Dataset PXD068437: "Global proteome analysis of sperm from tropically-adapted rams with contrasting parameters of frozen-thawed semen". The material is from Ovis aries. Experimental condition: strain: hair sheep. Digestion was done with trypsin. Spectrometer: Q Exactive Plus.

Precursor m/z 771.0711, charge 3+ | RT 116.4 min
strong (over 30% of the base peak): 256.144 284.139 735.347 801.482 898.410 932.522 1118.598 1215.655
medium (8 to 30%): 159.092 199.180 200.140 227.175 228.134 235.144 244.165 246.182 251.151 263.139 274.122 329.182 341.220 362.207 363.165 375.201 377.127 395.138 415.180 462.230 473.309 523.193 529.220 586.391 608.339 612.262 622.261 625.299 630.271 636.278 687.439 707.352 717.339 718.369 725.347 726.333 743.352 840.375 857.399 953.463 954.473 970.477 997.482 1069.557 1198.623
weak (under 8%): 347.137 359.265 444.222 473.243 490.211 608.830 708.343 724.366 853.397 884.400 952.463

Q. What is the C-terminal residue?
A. Lysine [K].

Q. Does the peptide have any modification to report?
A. Yes, it bears carbamidomethylation on C2.

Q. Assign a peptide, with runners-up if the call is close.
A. LC[+57.0215]SFQVYVVPWMNTINLVK
Estimated confidence: 99%
Alternatives: none found

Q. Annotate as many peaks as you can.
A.
- 159.09: immonium W
- 200.14: internal-QV-CO
- 228.13: internal-QV
- 235.14: internal-VY-CO
- 246.18: y2
- 256.14: internal-PW-CO
- 263.14: internal-VY
- 274.12: b2
- 284.14: internal-PW
- 329.18: internal-NTI
- 341.22: internal-INL
- 347.14: internal-MNT
- 359.27: y3
- 362.21: internal-VYV
- 363.17: internal-SFQ
- 375.20: internal-FQV
- 377.13: internal-C[+57.0215]SF-H2O
- 395.14: internal-C[+57.0215]SF
- 415.18: internal-PWM
- 473.31: y4
- 490.21: b4-H2O
- 523.19: internal-C[+57.0215]SFQ
- 529.22: internal-PWMN
- 586.39: y5
- 630.27: internal-PWMNT
- 636.28: b5
- 687.44: y6
- 707.35: a6
- 717.34: b6-H2O
- 735.35: b6
- 743.35: internal-PWMNTI
- 801.48: y7
- 898.41: b7
- 932.52: y8
- 997.48: b8
- 1118.60: y9
- 1198.62: y10-NH3
- 1215.66: y10

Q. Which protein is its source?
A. Uncharacterized protein (JEQ12_004284, A0A6P9FQW5), residues 123 to 141.